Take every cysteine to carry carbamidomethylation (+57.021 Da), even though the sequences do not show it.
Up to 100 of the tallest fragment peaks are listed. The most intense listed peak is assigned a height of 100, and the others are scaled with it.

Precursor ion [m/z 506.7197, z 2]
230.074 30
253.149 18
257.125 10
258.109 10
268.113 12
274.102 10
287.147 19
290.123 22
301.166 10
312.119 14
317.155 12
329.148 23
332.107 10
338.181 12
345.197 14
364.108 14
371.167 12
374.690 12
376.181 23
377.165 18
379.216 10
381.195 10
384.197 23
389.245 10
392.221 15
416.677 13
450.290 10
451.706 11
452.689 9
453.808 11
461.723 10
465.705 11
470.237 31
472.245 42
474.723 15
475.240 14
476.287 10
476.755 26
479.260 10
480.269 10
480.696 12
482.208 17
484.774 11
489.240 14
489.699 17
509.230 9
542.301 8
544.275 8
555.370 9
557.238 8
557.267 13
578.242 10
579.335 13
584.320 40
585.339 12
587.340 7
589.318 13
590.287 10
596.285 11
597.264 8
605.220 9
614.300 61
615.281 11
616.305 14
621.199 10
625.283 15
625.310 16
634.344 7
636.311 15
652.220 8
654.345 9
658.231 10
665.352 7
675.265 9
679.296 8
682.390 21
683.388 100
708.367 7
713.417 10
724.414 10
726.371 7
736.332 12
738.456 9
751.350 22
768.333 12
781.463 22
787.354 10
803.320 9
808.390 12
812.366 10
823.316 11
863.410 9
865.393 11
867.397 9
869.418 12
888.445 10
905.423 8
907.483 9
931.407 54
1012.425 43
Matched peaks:
  338.181 y2
  614.300 y4
  751.350 y5
  376.181 y5 2+
  865.393 y6
  675.265 b5
  596.285 y4-H2O
  597.264 y4-NH3
  658.231 b5-NH3
  474.723 parent-CH4SO 2+
  1012.425 parent
Putative peptide: M(ox)NHFEYR, 90%
Modifications: oxidation on M1; Molecular formula: C44H61N13O13S; Precursor error: +1.6 ppm; Bonds covered: 4 of 6; Source protein: Diaminopimelate decarboxylase (lysA, Q57AS1); Residues: 1-7; Precursor neutral mass: 1011.425 Da

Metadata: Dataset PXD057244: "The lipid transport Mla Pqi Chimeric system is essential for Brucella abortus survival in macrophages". This sample is of Brucella abortus origin. Enzyme used for proteolysis: trypsin. Instrument: timsTOF Pro.